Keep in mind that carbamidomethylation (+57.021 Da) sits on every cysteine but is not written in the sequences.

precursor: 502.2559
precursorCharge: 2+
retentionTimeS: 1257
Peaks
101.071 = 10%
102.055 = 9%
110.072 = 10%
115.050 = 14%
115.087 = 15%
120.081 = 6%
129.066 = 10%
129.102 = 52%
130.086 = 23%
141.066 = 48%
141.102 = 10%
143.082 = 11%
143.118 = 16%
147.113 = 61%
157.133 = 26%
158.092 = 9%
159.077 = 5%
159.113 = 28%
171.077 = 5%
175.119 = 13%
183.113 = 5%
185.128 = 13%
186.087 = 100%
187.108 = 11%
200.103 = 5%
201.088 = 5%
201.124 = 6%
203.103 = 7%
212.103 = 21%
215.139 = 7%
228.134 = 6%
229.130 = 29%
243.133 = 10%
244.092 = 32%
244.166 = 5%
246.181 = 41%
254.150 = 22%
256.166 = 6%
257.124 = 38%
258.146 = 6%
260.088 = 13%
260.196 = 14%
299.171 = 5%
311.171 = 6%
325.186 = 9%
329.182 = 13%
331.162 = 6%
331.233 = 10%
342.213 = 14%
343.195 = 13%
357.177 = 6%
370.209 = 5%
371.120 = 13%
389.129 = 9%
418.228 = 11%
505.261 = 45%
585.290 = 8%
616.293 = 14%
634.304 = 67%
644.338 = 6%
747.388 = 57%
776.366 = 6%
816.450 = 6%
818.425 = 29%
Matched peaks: 147.113: y1; 246.181: y2; 418.228: y4; 505.261: y5; 634.304: y6; 747.388: y7; 818.425: y8; 115.050: b2; 186.087: b3; 257.124: b4; 370.209: b5; 129.102: y1-H2O; 130.086: y1-NH3; 343.195: y3-H2O; 616.293: y6-H2O; 158.092: a3; 229.130: a4; 342.213: a5; 101.071: internal-GA-CO; 115.087: internal-AA-CO; 129.066: internal-GA; 143.082: internal-AA; 157.133: internal-AL-CO; 185.128: internal-AL; 200.103: internal-GAA; 215.139: internal-LE-CO; 243.133: internal-LE; 256.166: internal-AAL; 260.088: internal-SGD; 389.129: internal-ESGD; 102.055: imm(E)
Peptide: GGAALESGDVK (very high)
Explained intensity: 67% | Backbone bonds with an ion: 8 of 10 | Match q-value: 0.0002 | Observed mass: 1002.497 Da | Residues whose order the peaks leave open: G8-D9

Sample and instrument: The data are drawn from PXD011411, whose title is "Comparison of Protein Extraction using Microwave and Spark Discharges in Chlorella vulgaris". The sample is from Chlorella vulgaris. Conditions of this sample: material: whole cells; treatment: spark discharge; extract: pellet; time: directly processed. Proteins were cut into peptides with trypsin. The measurements used Q Exactive as the mass spectrometer and HCD for fragmentation.